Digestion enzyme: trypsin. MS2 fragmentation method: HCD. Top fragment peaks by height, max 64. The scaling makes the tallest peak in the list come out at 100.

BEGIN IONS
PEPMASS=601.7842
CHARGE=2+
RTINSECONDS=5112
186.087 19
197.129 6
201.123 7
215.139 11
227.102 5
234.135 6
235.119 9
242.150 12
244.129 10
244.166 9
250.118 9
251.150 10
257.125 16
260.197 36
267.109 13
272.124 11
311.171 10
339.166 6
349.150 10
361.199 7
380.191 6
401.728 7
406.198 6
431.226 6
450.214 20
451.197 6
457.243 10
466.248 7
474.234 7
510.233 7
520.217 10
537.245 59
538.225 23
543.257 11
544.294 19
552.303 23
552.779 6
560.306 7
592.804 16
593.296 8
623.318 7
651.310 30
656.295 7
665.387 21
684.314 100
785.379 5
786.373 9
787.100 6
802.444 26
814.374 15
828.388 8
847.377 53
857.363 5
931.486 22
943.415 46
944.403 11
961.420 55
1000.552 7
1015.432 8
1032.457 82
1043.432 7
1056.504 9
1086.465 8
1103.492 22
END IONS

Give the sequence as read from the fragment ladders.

A precursor at m/z 601.7842 with charge 2+ means a neutral mass of 1201.554 Da.

y series, read from the C-terminus, beginning at water plus a proton (19.018):
y 450.214: +431.196 = a gap (residues unknown)
y 537.245: +87.031 = S
y 684.314: +147.069 = F
y 847.377: +163.063 = Y
y 961.420: +114.043 = N
y 1032.457: +71.037 = A
y 1103.492: +71.035 = A
Subtract the last y ion from the whole peptide (MH+): 99.07 = V

These singly charged ions give only part of the sequence: VAANYFS{431.196}.

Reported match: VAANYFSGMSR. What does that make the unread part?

GMSR accounts for the 431.196 gap (calc. 431.195).
Peptide mass: 1201.555 Da (calculated).

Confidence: secure, 99%
Fragment ions:
* 186.087 = AN internal
* 242.150 = b3
* 257.125 = AAN internal
* 339.166 = b4-NH3
* 349.150 = ANY internal
* 450.214 = y4
* 520.217 = y5-NH3
* 537.245 = y5
* 684.314 = y6
* 847.377 = y7
* 943.415 = y8-H2O
* 961.420 = y8
* 1015.432 = y9-NH3
* 1032.457 = y9
* 1086.465 = y10-NH3
* 1103.492 = y10